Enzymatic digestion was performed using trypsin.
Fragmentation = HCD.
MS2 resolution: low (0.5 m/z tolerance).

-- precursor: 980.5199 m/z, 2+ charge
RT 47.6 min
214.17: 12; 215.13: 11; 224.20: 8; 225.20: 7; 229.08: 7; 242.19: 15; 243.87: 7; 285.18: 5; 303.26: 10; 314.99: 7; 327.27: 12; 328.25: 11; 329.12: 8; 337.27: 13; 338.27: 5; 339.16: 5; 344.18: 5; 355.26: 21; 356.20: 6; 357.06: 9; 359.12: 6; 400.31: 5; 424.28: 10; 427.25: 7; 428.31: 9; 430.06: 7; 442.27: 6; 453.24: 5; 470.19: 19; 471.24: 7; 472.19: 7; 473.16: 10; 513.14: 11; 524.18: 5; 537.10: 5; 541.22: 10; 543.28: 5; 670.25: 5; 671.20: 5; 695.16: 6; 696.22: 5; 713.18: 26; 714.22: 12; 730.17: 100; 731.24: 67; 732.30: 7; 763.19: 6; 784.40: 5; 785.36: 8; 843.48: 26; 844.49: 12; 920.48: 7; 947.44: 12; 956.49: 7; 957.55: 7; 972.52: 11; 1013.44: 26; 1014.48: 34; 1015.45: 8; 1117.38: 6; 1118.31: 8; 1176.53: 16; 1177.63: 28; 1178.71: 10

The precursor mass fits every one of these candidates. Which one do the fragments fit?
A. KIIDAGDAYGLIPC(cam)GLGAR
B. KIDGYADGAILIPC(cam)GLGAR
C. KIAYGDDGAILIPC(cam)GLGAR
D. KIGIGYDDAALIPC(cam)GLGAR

Answer A: KIIDAGDAYGLIPC(cam)GLGAR. How many b and y ions match? 15 for A, 9 for B, 9 for C and 7 for D.

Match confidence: 0.99
Annotation: y3 (303.26) | y5 (473.16) | y7 (730.17) | y8 (843.48) | y9 (956.49) | y10 (1013.44) | y11 (1176.53) | b2 (242.19) | b3 (355.26) | b4 (470.19) | b5 (541.22) | b8 (784.40) | b9 (947.44) | b11 (1117.38) | y2-17 (229.08) | y3-18 (285.18) | b2-18 (224.20) | b3-18 (337.27) | b4-17 (453.24) | b5-17 (524.18) | b7-18 (695.16) | a2 (214.17) | a3 (327.27) | a4 (442.27) | a5 (513.14) | b7 or y7-17 (713.18) | b3 isotope (356.20) | b4 isotope (471.24) | y8 isotope (844.49)